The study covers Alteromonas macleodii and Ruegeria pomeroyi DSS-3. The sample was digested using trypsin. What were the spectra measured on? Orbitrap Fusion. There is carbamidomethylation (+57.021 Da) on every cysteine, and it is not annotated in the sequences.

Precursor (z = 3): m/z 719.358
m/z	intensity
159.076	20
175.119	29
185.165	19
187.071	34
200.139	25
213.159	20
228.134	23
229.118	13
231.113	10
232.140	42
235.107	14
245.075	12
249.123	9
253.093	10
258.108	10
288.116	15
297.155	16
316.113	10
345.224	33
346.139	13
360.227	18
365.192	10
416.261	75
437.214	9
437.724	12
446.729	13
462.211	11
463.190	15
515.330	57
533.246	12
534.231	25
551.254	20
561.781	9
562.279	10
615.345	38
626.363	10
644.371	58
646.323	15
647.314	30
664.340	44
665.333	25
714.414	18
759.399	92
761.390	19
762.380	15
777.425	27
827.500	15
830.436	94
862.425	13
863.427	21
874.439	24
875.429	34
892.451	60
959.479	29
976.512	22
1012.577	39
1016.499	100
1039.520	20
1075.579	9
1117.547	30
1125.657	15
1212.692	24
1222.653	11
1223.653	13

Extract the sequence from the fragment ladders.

Converting the precursor at m/z 719.358 (3+) to neutral mass gives 2155.052 Da.

y ladder as read from the C-terminus, with water plus a proton (19.018) as the base:
y1 175.119: +156.101 = R
y2 232.140: +57.021 = G
y3 345.224: +113.084 = L/I
y4 416.261: +71.037 = A
y5 515.330: +99.069 = V
y6 644.371: +129.041 = E
y7 759.399: +115.028 = D
y8 830.436: +71.037 = A
y9 959.479: +129.043 = E
y10 1016.499: +57.020 = G
y11 1117.547: +101.048 = T
Spacing between the final y ion and MH+: 1038.51 = an unresolved gap

Take a proton (1.007) as the start and read the b series from the N-terminus:
b2 228.134: +227.127 = a gap consistent with A + R, or L/I + N, or Q + V
b3 365.192: +137.058 = H
b? 551.254: +186.062 = a gap consistent with W, or A + D, or E + G
b? 664.340: +113.086 = L/I
b? 777.425: +113.085 = L/I
b? 892.451: +115.026 = D
b? 1039.520: +147.069 = F

The steps fix <227.127>H<186.062>LLDFTGEADEVALGR, where a mass stands for residues that they leave open. Leu and Ile weigh the same, so both are written L.

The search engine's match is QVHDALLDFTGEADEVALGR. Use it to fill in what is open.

QV weighs 227.127, for the gap of 227.127.
DA weighs 186.064, for the gap of 186.062.
Whole peptide: calculated 2155.055 Da, measured 2155.052.

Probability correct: 0.99
Annotated peaks: 175.119 -> y(1) +R, 232.140 -> y(2) +G, 345.224 -> y(3) +L, 416.261 -> y(4) +A, 515.330 -> y(5) +V, 644.371 -> y(6) +E, 759.399 -> y(7) +D, 830.436 -> y(8) +A, 959.479 -> y(9) +E, 1016.499 -> y(10) +G, 1117.547 -> y(11) +T, 228.134 -> b(2) +QV, 365.192 -> b(3) +H, 551.254 -> b(5) +DA, 664.340 -> b(6) +L, 777.425 -> b(7) +L, 892.451 -> b(8) +D, 446.729 -> b(8)^2, 1039.520 -> b(9) +F, 626.363 -> y(6)-H2O, 462.211 -> b(4)-H2O, 463.190 -> b(4)-NH3, 533.246 -> b(5)-H2O, 534.231 -> b(5)-NH3, 647.314 -> b(6)-NH3, 874.439 -> b(8)-H2O, 875.429 -> b(8)-NH3, 437.724 -> b(8)-H2O^2, 561.781 -> b(10)-H2O^2, 562.279 -> b(10)-NH3^2, 200.139 -> a(2), 159.076 -> internal-TG, 187.071 -> internal-DA, 229.118 -> internal-LD, 231.113 -> internal-FT-H2O, 245.075 -> internal-DE, 249.123 -> internal-FT, 253.093 -> internal-HD, 258.108 -> internal-GEA, 316.113 -> internal-EAD, 437.214 -> internal-HDAL